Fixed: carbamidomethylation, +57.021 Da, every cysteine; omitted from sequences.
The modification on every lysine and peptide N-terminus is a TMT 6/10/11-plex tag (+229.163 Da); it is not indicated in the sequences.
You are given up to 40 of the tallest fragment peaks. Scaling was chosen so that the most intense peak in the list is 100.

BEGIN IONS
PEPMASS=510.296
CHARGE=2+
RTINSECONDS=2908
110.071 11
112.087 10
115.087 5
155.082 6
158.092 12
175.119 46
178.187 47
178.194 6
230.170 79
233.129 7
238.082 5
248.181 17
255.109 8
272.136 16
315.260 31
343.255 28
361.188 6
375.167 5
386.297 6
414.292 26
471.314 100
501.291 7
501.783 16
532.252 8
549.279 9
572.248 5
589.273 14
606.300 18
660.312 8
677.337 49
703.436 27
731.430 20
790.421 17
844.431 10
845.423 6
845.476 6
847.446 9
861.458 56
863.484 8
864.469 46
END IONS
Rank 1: IAGPYNR - very strong
Modifications: only the fixed ones
Elemental formula: C43[13C]4H75N12[15N]O12
Calculated mass: 1018.5763 Da
Explained intensity: 67%
Protein: Vigilin (HDLBP, Q00341)
Position in protein: 237-243
Taxon: Homo sapiens
Termini: one end was not made by the enzyme
Order not shown by the fragments: P4-Y5
Peak labels: 112.09: R-NH3 immonium | 155.08: internal-GP | 158.09: y1-NH3+ | 175.12: y1+ | 230.17: tag ion | 272.14: y2-NH3+ | 315.26: a1+ | 343.26: b1+ | 375.17: internal-PYN | 386.30: a2+ | 414.29: b2+ | 471.31: b3+ | 501.29: prec-H2O++ | 501.78: prec-NH3++ | 532.25: y4-NH3+ | 549.28: y4+ | 589.27: y5-NH3+ | 606.30: y5+ | 660.31: y6-NH3+ | 677.34: y6+ | 703.44: a5+ | 731.43: b5+ | 845.48: b6+

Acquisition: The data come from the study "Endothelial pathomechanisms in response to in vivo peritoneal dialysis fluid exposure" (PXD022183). Derived from Homo sapiens. The protease here was trypsin. Instrument: Q Exactive (fragmentation by HCD).